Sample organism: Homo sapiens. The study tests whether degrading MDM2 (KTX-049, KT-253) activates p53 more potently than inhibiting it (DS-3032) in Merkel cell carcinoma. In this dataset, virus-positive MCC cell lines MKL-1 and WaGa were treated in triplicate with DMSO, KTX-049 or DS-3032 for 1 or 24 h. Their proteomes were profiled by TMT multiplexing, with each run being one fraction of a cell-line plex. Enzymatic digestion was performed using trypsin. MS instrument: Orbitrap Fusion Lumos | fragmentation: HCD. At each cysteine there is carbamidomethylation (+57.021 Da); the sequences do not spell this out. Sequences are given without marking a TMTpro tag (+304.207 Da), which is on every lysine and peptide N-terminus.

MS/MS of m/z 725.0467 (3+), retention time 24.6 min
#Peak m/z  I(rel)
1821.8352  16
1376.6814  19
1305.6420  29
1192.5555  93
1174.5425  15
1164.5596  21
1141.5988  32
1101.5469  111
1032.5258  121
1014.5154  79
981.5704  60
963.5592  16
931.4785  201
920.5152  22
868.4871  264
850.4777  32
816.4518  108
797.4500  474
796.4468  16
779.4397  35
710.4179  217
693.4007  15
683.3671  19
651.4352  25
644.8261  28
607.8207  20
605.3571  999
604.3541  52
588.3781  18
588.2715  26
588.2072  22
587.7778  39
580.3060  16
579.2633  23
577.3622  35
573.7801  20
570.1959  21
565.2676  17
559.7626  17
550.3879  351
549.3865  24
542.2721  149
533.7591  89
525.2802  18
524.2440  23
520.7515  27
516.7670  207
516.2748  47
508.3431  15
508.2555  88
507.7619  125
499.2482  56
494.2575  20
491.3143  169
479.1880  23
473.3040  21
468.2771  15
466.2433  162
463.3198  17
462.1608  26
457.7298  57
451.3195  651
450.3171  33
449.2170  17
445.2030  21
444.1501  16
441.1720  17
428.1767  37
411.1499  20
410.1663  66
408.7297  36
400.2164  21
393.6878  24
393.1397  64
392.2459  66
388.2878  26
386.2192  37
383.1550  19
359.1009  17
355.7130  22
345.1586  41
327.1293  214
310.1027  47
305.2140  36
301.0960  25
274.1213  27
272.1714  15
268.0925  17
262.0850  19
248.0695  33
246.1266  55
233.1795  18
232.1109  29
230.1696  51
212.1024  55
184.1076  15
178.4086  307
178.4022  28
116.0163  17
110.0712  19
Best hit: SVNPNDTCLASCVK (prob. 0.99)
PTMs: only the fixed ones
Elemental formula: C78[13C]14H155N21[15N]4O30S2
Mass error: +0.9 ppm
Bond coverage: 12 of 13
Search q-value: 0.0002
Protein's organism: Homo sapiens
Peak assignments: 451.3195 y1, 550.3879 y2, 710.4179 y3, 355.7130 y3²⁺, 797.4500 y4, 868.4871 y5, 981.5704 y6, 1141.5988 y7, 392.2459 b1, 491.3143 b2, 605.3571 b3, 816.4518 b5, 931.4785 b6, 1032.5258 b7, 1192.5555 b8, 1305.6420 b9, 1376.6814 b10, 779.4397 y4-H2O, 850.4777 y5-H2O, 963.5592 y6-H2O, 473.3040 b2-H2O, 1014.5154 b7-H2O, 1174.5425 b8-H2O, 463.3198 a2, 577.3622 a3, 1164.5596 a8, 184.1076 int NP-CO, 212.1024 int NP, 246.1266 int CL-CO, 248.0695 int SC, 262.0850 int TC, 274.1213 int CL, 327.1293 int PND, 345.1586 int CLA, 428.1767 int PNDT, 441.1720 int NPND, 588.2072 int PNDTC, 305.2140 cleaved tag